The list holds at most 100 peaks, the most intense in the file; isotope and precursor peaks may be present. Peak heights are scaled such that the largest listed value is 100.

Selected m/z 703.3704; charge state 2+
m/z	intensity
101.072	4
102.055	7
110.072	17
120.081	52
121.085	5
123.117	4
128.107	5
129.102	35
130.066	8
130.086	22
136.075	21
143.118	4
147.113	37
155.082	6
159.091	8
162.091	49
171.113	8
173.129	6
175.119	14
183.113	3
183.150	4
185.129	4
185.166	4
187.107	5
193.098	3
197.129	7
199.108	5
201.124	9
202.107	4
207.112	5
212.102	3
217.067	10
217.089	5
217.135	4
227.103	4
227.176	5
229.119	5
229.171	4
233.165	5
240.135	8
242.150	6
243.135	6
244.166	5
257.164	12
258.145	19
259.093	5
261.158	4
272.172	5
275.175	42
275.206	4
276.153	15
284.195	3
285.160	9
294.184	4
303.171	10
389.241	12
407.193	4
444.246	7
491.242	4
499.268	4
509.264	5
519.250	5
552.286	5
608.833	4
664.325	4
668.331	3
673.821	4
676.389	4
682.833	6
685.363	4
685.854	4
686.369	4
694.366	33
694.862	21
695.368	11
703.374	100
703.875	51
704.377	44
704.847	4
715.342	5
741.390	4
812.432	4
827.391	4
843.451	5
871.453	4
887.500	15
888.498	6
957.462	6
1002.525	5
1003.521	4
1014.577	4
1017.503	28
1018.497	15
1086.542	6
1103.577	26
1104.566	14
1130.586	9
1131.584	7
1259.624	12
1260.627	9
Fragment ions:
m/z 102.055: immonium E
m/z 120.081: immonium F
m/z 121.085: immonium F iso1
m/z 129.102: y1-H2O
m/z 130.086: y1-NH3
m/z 147.113: y1
m/z 162.091: a1
m/z 201.124: DL-CO internal
m/z 229.119: DL internal
m/z 243.135: IE internal
m/z 258.145: y2-H2O
m/z 275.175: a2
m/z 276.153: y2
m/z 285.160: b2-H2O
m/z 303.171: b2
m/z 389.241: y3
m/z 444.246: y7^2
m/z 509.264: b8^2
m/z 519.250: b4
m/z 552.286: y9^2
m/z 608.833: y10^2
m/z 694.366: precursor-H2O^2
m/z 694.862: precursor-H2O^2 iso1
m/z 695.368: precursor-H2O^2 iso2
m/z 703.374: precursor^2
m/z 703.875: precursor^2 iso1
m/z 704.377: precursor^2 iso2
m/z 887.500: y7
m/z 888.498: y7 iso1
m/z 1002.525: y8
m/z 1003.521: y8 iso1
m/z 1017.503: b8
m/z 1086.542: y9-NH3
m/z 1103.577: y9
m/z 1130.586: b9
m/z 1131.584: b9 iso1
m/z 1259.624: b10
m/z 1260.627: b10 iso1
Sequence: (+42.01)-FLTDLRNDIEK
Posterior probability: 0.70
Alternatives: none found
Observed mass: 1404.726 Da

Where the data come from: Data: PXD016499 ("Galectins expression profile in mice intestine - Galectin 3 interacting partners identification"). The biological material was derived from Mus musculus. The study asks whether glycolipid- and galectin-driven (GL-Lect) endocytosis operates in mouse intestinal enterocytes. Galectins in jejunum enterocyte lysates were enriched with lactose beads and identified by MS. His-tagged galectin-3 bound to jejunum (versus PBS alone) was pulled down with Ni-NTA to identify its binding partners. Sample details: strain: C57BL/6; material: jejunum enterocytes. Cleaved with trypsin. The data were collected using HCD fragmentation.